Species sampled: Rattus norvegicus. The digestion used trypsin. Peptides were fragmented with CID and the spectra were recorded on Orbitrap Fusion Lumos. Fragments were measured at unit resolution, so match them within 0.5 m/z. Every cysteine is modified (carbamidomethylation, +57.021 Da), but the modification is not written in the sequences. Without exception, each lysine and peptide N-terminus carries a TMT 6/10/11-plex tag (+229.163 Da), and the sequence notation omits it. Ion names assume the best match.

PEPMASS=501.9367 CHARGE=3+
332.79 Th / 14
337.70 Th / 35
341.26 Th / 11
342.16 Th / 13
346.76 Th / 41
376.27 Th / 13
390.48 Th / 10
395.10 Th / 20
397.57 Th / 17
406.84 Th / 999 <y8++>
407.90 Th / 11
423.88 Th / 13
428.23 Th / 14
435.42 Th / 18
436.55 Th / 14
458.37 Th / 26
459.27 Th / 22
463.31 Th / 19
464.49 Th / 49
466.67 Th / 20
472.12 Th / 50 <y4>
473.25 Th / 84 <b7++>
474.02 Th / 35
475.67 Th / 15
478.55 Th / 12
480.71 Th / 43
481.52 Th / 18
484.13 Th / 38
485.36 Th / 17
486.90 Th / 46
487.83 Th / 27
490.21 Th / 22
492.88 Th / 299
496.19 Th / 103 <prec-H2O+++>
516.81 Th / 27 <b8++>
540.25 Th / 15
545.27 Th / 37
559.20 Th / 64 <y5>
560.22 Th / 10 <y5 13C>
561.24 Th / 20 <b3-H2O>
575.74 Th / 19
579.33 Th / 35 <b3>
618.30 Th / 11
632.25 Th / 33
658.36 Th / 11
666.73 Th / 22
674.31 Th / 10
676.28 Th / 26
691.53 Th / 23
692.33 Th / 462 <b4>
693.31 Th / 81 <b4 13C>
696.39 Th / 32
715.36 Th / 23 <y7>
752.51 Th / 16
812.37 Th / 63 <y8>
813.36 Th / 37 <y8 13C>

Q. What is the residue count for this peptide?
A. Number of residues: 12.

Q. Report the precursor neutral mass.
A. It is 1502.788 Da, since (m/z − 1.00728) × 3 gives that value.

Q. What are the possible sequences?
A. DFSIPGVSPAER
Probability: 0.99

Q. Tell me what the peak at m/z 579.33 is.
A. mz=579.33; ion=b3; description=the first 3 residues (DFS), charge 1+

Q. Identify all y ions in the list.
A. y4, y5, y7 and y8.

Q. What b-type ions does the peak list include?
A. b3, b4, b7 and b8.

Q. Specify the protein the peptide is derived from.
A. Acyl-CoA dehydrogenase family member 11 (Acad11, B3DMA2), residues 129 to 140.